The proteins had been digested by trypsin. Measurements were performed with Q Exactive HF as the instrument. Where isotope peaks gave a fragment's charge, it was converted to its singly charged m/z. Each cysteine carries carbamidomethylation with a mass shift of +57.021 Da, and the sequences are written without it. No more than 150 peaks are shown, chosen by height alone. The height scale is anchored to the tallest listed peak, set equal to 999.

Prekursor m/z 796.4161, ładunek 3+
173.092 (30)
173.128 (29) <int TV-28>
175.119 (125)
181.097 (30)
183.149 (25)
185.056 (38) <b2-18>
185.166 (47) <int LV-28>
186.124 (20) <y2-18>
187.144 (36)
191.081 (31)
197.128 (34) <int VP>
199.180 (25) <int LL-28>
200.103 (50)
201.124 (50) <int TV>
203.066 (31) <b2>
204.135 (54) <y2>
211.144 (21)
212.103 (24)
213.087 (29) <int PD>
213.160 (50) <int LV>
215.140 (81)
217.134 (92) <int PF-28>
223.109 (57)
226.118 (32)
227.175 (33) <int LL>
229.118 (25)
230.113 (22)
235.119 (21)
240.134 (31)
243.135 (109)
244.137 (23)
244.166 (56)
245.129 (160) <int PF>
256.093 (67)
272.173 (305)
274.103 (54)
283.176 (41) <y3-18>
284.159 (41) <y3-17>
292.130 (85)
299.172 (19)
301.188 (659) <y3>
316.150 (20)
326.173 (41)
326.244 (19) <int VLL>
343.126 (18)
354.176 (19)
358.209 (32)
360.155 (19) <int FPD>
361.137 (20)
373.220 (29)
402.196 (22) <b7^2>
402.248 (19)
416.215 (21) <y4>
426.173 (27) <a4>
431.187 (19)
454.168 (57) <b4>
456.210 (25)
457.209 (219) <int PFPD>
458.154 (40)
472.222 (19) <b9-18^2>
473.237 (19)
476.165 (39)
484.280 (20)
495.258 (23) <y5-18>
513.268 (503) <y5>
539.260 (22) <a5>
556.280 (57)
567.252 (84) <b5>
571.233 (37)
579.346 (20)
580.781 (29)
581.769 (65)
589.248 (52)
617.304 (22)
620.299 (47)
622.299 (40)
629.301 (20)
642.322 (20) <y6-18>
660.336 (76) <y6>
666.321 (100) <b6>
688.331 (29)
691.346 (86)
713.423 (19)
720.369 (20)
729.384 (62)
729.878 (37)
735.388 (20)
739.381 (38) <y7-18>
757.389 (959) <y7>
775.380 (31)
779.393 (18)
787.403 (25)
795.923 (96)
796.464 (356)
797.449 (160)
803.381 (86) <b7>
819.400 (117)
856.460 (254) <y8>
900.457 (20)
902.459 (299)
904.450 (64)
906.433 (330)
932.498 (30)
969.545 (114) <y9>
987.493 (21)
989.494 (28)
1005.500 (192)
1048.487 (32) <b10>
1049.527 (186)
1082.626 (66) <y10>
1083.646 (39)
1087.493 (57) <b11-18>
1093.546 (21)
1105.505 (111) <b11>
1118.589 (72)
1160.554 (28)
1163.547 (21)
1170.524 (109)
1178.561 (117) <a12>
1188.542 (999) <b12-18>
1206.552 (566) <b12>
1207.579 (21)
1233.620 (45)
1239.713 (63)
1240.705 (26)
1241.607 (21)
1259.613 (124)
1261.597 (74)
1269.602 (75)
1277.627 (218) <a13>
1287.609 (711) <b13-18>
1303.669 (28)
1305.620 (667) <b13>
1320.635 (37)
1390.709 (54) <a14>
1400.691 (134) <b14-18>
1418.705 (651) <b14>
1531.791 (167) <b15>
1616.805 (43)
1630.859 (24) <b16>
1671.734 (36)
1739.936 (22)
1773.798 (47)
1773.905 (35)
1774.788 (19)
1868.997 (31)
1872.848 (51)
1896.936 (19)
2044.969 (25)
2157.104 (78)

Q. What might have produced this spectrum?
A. DSNHLVHTGSGTVLLVPFPDPGK
How sure: confident, 99%